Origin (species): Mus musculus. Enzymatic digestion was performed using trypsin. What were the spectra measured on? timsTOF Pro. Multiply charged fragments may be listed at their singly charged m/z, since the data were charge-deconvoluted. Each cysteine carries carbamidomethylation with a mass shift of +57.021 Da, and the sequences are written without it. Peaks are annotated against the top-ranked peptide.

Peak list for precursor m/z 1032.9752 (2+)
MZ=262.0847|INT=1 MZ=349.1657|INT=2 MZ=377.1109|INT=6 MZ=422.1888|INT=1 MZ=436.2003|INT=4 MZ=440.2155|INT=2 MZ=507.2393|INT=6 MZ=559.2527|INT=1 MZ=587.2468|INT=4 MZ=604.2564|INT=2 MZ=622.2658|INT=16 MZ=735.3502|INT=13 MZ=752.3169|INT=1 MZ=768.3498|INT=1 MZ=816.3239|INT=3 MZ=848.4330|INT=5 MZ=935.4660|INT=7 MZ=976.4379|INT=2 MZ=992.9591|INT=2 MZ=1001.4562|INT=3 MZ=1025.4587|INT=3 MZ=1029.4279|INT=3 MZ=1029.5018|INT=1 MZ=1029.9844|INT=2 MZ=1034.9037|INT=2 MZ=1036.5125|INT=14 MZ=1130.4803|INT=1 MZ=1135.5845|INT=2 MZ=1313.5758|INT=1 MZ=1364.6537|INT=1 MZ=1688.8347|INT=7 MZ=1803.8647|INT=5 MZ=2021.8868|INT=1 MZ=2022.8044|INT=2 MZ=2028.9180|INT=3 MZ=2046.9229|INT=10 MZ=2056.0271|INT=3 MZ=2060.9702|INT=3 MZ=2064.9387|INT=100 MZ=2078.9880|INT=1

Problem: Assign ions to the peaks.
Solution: y4 = 436.2003, y5 = 507.2393, y6 = 622.2658, y7 = 735.3502, y8 = 848.4330, y9 = 935.4660, y10 = 1036.5125, y11 = 1135.5845, y13 = 1364.6537, y16 = 1688.8347, y17 = 1803.8647, b2 = 262.0847, b3 = 377.1109, b5 = 587.2468, b7 = 816.3239, b9 = 1029.4279, b10 = 1130.4803, y6-H2O = 604.2564, b7-CH4SO = 752.3169, b12-NH3 = 1313.5758, a5 = 559.2527, p = 2064.9387, int. DPLN = 440.2155

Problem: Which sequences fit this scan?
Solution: NM[Oxidation]DPLNDNVTSLLN[Deamidated]ASSDK - very strong